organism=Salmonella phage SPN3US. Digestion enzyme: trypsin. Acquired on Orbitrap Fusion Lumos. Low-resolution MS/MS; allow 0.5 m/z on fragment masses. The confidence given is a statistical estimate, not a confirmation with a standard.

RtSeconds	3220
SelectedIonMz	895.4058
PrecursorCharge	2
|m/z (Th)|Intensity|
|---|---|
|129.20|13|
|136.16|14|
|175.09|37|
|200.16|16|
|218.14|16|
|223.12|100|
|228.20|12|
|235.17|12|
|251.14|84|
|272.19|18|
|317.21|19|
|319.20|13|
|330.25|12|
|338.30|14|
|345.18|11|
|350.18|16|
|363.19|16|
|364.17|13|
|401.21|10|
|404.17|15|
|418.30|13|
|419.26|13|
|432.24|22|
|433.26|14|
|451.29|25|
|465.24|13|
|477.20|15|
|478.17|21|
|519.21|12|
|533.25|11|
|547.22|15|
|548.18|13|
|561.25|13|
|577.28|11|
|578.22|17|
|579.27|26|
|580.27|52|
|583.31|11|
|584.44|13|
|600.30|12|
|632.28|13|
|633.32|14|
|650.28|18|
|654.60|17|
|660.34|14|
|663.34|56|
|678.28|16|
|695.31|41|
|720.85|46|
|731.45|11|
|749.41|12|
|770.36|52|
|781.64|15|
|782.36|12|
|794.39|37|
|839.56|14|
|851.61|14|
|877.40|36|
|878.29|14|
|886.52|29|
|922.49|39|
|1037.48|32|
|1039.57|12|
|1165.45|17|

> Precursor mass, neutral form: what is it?
1788.797 Da, obtained as 2 × (m/z − 1.00728).

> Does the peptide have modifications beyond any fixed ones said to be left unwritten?
Yes. Modification list: carbamidomethylation on C5.

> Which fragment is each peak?
223.12  a2
251.14  b2
663.34  y10(2+)
580.27  y4
770.36  y12(2+)
720.85  y11(2+)
695.31  y5
922.49  y7
794.39  y6
175.09  y1
1037.48  y8
886.52  parent-H2O(2+)
451.29  y3
1165.45  y9
678.28  y5-NH3
350.18  b3
136.16  Imm-Y
338.30  y2
465.24  b4
519.21  y8(2+)
583.31  y9(2+)

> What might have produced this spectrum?
SYVDC[Carbamidomethyl]QDKVDELYR
Confidence: 99%

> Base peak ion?
It is a2 at m/z 223.12: the first 2 residues (SY), charge 1+, minus CO.

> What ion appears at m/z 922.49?
The identity of the m/z 922.49 peak is y7: the last 7 residues (KVDELYR), charge 1+.

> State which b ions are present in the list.
b2, b3 and b4.